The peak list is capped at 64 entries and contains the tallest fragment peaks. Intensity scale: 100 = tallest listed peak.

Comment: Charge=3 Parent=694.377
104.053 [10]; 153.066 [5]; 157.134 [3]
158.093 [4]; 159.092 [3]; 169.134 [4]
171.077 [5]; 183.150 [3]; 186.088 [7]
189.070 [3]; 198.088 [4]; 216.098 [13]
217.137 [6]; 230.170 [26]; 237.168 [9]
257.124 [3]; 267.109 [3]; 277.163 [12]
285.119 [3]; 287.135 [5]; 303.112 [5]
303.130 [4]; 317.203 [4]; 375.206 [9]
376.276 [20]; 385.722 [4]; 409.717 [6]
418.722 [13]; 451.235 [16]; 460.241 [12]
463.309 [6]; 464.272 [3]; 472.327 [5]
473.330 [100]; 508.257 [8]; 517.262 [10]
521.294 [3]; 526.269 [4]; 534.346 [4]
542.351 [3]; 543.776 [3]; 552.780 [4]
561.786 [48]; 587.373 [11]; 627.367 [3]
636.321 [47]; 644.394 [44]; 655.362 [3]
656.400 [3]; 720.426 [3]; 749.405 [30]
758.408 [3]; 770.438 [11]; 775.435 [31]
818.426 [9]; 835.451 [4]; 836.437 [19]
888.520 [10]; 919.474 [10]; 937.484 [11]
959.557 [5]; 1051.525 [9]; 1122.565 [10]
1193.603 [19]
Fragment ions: 104.053 (M immonium); 158.093 (int(NA-CO)); 186.088 (int(NA)); 189.070 (int(MG)); 198.088 (int(TN-H2O)); 216.098 (int(TN)); 230.170 (tag ion); 237.168 (y2 2+); 257.124 (int(NAA)); 285.119 (int(STN-H2O)); 287.135 (int(TNA)); 303.112 (int(MGN)); 303.130 (int(STN)); 317.203 (b1); 376.276 (y1); 464.272 (b2); 473.330 (y2); 521.294 (b3); 587.373 (y3); 627.367 (y4-NH3); 636.321 (b4); 644.394 (y4); 749.405 (b5); 758.408 (y5-NH3); 775.435 (y5); 818.426 (b6-H2O); 836.437 (b6); 888.520 (y6); 919.474 (b7-H2O); 937.484 (b7); 959.557 (y7); 1051.525 (b8); 1122.565 (b9); 1193.603 (b10)
Sequence: [+229.1629]-SFGDLSTNAAIMGNPK[+229.1629], probability 99%
Modified residues: a TMT 6/10/11-plex tag on the N-terminus and a TMT 6/10/11-plex tag on K16
Molecular formula: C85[13C]8H151N21[15N]2O28S
Bond coverage: 15 of 15
Protein match: Hemoglobin subunit epsilon 1 (HBE1, A0A669DNM1)
Neutral mass: 2080.109 Da
Cleavage: one end was not made by the enzyme
Order not fixed by the main ion series: none

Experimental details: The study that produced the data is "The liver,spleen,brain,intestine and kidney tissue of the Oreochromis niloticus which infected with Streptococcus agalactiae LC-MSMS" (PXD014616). The sample was prepared from Oreochromis niloticus niloticus. Tissue lysis in urea/SDS, reduction, alkylation, trypsin digestion, TMT labelling, pooling, high-pH reversed-phase fractionation, then nanoLC C18 with Q Exactive MS/MS (m/z 350-1300). Sample conditions: fraction: 5. Proteins were proteolysed with trypsin. Acquisition: HCD on Q Exactive.